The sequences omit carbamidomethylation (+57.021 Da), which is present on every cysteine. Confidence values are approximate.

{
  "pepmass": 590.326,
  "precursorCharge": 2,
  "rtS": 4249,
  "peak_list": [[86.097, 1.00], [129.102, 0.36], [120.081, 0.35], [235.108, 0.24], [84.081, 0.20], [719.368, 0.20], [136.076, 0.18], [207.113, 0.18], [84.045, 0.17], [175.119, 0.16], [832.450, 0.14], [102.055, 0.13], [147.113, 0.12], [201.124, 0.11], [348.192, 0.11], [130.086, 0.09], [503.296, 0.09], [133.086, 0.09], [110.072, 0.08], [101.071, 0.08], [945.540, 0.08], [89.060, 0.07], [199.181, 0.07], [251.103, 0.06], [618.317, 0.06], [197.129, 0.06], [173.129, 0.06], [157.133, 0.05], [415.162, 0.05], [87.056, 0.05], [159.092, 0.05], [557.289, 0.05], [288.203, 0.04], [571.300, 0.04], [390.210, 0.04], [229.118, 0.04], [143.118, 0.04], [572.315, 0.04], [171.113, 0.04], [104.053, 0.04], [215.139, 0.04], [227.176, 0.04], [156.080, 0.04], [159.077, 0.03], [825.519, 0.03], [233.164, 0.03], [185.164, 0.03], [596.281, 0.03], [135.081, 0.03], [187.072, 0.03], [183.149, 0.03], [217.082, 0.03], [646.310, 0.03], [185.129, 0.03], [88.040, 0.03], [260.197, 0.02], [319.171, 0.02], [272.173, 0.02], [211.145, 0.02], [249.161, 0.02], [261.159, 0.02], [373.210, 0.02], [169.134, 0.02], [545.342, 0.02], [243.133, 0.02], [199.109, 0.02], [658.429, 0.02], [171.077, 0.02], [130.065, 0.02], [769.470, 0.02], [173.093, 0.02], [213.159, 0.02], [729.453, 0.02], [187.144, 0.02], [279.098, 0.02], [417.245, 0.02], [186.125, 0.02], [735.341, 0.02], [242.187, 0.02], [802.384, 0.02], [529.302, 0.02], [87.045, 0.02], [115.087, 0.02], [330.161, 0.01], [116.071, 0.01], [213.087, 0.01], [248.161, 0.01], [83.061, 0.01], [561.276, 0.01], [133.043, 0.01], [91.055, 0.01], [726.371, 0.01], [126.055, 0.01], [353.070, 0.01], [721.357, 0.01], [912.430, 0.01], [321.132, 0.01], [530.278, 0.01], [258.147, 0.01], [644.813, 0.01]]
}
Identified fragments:
immonium L/I	86.10
immonium D	88.04
immonium F	120.08
internal LA-CO	157.13
internal AS	159.08
y1	175.12
internal LA	185.13
internal LT-CO	187.14
internal LT-H2O	197.13
internal LL-CO	199.18
internal DL-CO	201.12
a2	207.11
internal LT	215.14
internal TD	217.08
internal LL	227.18
internal DL	229.12
internal FL-CO	233.16
b2	235.11
internal FL	261.16
y3	319.17
b3	348.19
y4	390.21
y5	503.30
y6	618.32
y7	719.37
y8	832.45
y9	945.54
Ranked matches:
#1 SFLLTDLASGR | 0.99
Theoretical neutral mass: 1178.6295 Da | Backbone bonds with an ion: 8 of 10 | Measured neutral mass: 1178.637 Da

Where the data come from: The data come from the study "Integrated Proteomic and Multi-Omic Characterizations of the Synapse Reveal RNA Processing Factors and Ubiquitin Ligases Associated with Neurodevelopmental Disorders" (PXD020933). Species in the dataset: Homo sapiens and Mus musculus. Conditions of this sample: strain: hiPSC-derived induced neurons; material: induced neurons; time: 3 weeks; extract: postsynaptic density fraction. Peptides were generated by digestion with trypsin. Acquisition details: instrument Q Exactive, fragmentation HCD.